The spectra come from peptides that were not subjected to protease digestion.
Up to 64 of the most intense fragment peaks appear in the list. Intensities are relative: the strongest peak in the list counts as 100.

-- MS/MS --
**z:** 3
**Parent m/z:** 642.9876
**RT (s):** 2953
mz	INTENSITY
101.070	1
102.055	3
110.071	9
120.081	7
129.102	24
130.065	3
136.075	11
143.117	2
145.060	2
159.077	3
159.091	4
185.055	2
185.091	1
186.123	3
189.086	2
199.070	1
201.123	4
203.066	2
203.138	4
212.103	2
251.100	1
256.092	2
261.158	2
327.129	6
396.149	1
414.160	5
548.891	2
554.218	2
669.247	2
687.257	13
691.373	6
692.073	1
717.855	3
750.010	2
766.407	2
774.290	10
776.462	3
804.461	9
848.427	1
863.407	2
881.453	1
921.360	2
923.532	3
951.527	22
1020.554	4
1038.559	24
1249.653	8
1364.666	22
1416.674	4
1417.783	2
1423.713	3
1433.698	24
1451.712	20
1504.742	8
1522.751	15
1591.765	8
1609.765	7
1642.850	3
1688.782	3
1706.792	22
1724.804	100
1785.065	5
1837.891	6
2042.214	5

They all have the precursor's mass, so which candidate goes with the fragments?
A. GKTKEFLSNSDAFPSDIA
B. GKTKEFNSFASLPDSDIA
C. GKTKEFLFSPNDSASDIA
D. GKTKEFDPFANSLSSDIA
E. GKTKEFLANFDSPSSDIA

Answer: C (GKTKEFLFSPNDSASDIA). Ion types: b and y; matched: 8 for A, 7 for B, 11 for C, 7 for D and 8 for E.

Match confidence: 99%
Fragment matches: y2 = 203.138 | b2 = 186.123 | b6 = 691.373 | b7 = 804.461 | b8 = 951.527 | b9 = 1038.559 | b11 = 1249.653 | b13 = 1451.712 | b14 = 1522.751 | b16 = 1724.804 | b17 = 1837.891 | b9-H2O = 1020.554 | b13-H2O = 1433.698 | b14-H2O = 1504.742 | b15-H2O = 1591.765 | b16-H2O = 1706.792 | a7 = 776.462 | a8 = 923.532 | a13 = 1423.713 | internal SA = 159.077 | internal DS-H2O = 185.055 | internal SP = 185.091 | internal DS = 203.066 | internal PN = 212.103 | internal FL = 261.158 | internal PND = 327.129 | internal SPND = 414.160 | imm E = 102.055 | imm F = 120.081